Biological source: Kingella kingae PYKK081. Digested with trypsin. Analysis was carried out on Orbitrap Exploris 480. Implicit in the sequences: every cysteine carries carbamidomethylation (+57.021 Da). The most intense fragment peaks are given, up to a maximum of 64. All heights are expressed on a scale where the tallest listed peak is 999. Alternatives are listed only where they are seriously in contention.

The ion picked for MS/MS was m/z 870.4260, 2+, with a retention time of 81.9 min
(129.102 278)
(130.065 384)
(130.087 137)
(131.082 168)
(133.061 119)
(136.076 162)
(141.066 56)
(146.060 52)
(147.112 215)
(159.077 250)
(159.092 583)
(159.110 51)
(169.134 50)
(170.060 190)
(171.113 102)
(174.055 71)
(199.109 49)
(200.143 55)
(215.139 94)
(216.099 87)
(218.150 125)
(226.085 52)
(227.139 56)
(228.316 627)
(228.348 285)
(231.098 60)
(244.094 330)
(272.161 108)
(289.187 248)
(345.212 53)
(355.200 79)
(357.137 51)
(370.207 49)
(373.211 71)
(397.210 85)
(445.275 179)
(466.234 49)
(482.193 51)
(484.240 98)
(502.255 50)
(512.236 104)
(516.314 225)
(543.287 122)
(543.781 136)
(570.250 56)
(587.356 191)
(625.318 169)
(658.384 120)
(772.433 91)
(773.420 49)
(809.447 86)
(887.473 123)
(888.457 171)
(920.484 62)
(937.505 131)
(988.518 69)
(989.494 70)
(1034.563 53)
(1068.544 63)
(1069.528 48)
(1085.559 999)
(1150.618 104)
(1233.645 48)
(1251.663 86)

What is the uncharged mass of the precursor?
First m/z − 1.00728, then × 2: 1738.837 Da.

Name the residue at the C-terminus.
Lysine (K)

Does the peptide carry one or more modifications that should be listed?
No reportable modification.

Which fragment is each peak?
{"y1-H2O+": 129.10, "y1-NH3+": 130.09, "imm(Y)": 136.08, "y1+": 147.11, "b4-H2O+": 357.14, "y3+": 397.21, "y4+": 512.24, "y5+": 625.32, "y7+": 809.45, "y8-NH3+": 920.48, "y8+": 937.51, "y10+": 1150.62, "y11-H2O+": 1233.65, "y11+": 1251.66}

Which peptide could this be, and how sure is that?
DGTTNTNVQAILDSYK (0.99)

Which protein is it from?
Transferrin-binding protein B (tbpB_1, A0AAX2J1G0), residues 349 to 364.